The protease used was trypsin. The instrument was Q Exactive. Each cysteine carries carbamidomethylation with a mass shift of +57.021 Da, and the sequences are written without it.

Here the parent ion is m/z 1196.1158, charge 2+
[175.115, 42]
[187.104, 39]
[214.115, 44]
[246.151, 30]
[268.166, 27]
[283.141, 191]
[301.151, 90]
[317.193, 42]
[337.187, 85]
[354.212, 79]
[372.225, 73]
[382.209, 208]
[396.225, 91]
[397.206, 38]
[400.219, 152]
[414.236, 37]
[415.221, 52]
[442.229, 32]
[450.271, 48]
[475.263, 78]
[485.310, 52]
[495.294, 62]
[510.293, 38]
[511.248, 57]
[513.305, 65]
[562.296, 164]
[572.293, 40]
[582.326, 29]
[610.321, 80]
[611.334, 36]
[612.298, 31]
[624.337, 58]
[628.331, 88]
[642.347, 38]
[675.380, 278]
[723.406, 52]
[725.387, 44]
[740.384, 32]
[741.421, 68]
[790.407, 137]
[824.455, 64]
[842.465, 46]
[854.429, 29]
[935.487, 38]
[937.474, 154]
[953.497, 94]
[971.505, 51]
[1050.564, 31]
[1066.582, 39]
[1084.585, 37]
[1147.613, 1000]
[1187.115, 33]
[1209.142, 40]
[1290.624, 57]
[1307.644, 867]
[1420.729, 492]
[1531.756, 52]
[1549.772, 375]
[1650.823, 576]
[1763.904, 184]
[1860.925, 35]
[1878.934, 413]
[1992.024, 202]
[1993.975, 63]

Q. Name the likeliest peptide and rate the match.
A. GGVSVIDLTELCPIFDISGTAAR (prob. 99%)

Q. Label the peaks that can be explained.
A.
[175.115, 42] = ?
[187.104, 39] = ?
[214.115, 44] = ?
[246.151, 30] = ?
[268.166, 27] = ?
[283.141, 191] = b4-18
[301.151, 90] = b4
[317.193, 42] = y3
[337.187, 85] = ?
[354.212, 79] = ?
[372.225, 73] = a5
[382.209, 208] = b5-18
[396.225, 91] = ?
[397.206, 38] = ?
[400.219, 152] = b5
[414.236, 37] = ?
[415.221, 52] = int SVID
[442.229, 32] = ?
[450.271, 48] = ?
[475.263, 78] = y5
[485.310, 52] = a6
[495.294, 62] = b6-18
[510.293, 38] = ?
[511.248, 57] = ?
[513.305, 65] = b6
[562.296, 164] = y6
[572.293, 40] = ?
[582.326, 29] = ?
[610.321, 80] = b7-18
[611.334, 36] = ?
[612.298, 31] = ?
[624.337, 58] = ?
[628.331, 88] = b7
[642.347, 38] = ?
[675.380, 278] = y7
[723.406, 52] = b8-18
[725.387, 44] = ?
[740.384, 32] = ?
[741.421, 68] = b8
[790.407, 137] = y8
[824.455, 64] = b9-18
[842.465, 46] = b9
[854.429, 29] = ?
[935.487, 38] = ?
[937.474, 154] = y9
[953.497, 94] = b10-18
[971.505, 51] = b10
[1050.564, 31] = y10
[1066.582, 39] = b11-18
[1084.585, 37] = b11
[1147.613, 1000] = y11
[1187.115, 33] = precursor-18^2
[1209.142, 40] = ?
[1290.624, 57] = y12-17
[1307.644, 867] = y12
[1420.729, 492] = y13
[1531.756, 52] = y14-18
[1549.772, 375] = y14
[1650.823, 576] = y15
[1763.904, 184] = y16
[1860.925, 35] = y17-18
[1878.934, 413] = y17
[1992.024, 202] = y18
[1993.975, 63] = ?